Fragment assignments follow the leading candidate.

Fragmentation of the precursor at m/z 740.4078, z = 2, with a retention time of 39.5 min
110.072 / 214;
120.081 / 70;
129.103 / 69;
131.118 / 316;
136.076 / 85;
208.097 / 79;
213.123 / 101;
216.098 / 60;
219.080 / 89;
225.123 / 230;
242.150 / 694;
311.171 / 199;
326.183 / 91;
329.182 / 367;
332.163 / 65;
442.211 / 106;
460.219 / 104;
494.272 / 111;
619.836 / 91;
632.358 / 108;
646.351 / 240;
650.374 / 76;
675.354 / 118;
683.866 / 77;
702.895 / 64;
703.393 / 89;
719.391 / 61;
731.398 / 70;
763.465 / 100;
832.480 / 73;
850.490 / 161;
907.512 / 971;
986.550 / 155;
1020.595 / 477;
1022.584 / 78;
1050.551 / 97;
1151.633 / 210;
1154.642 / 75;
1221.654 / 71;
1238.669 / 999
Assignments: {"1238.669": "y12+", "907.512": "y9+", "242.150": "b2+", "1020.595": "y10+", "329.182": "b3+", "646.351": "b12++", "225.123": "b2-NH3+", "110.072": "immonium H", "1151.633": "y11+", "311.171": "b3-H2O+", "850.490": "y8+", "986.550": "b9+", "675.354": "y13-NH3++", "494.272": "y5+", "442.211": "b4-H2O+", "460.219": "b4+", "763.465": "y7+", "326.183": "y3+", "619.836": "y12++", "219.080": "int. SM", "703.393": "b13++ isotope", "683.866": "y13++", "650.374": "y6+", "1154.642": "b11+", "832.480": "y8-H2O+", "731.398": "prec-H2O++", "332.163": "int. SML", "702.895": "b13++", "216.098": "int. QS"}
Peptide: LQSMLGSLRPAHLG, 0.99
Elemental formula: C64H110N20O18S
From protein: Tetratricopeptide repeat protein 5 (TTC5, Q8N0Z6)
Residues: 289-302
Species: Homo sapiens
Neutral mass: 1478.801 Da
Order not fixed by the main ion series: P10-A11

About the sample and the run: The sample was obtained from Homo sapiens. Acquired with HCD fragmentation.